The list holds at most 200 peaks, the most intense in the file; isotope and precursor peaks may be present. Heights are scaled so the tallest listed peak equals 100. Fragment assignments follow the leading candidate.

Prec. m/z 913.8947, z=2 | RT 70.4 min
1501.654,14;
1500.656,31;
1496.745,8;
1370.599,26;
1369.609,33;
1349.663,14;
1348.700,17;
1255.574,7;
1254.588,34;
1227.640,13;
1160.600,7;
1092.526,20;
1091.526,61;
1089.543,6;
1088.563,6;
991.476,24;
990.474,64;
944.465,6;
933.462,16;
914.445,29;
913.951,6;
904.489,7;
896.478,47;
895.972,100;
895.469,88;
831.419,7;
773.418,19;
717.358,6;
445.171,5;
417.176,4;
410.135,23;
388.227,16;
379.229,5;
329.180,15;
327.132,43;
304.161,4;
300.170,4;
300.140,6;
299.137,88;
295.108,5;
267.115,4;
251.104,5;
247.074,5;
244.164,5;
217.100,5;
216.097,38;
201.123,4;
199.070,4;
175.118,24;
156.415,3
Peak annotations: none
Top candidate: unidentified
Neutral mass: 1825.775 Da

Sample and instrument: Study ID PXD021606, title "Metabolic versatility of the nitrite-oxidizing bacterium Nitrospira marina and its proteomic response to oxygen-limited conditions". Source organism: Nitrospira marina Nb-295. The sample was digested using trypsin. Measured on Q Exactive.